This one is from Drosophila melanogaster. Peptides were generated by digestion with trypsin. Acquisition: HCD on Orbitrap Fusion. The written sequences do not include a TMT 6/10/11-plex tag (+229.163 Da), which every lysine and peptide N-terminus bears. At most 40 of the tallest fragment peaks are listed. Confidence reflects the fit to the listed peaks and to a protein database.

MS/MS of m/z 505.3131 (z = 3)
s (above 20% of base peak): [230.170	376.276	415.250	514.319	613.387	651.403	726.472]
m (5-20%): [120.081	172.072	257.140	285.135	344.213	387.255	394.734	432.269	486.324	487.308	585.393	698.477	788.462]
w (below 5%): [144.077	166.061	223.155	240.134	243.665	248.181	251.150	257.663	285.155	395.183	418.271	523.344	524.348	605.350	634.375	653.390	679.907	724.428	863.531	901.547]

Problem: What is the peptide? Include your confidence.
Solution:
1) NAVVLHFQK [confident, 99%]

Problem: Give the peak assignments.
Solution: 120.081 immonium F | 223.155 int LH-CO | 230.170 cleaved tag | 251.150 int LH | 257.140 int HF-CO | 285.135 int HF | 344.213 b1 | 376.276 y1 | 387.255 a2 | 394.734 y4^2+ | 415.250 b2 | 432.269 b6^2+ | 486.324 a3 | 487.308 y2-NH3 | 514.319 b3 | 585.393 a4 | 613.387 b4 | 634.375 y3-NH3 | 651.403 y3 | 698.477 a5 | 726.472 b5 | 788.462 y4 | 863.531 b6 | 901.547 y5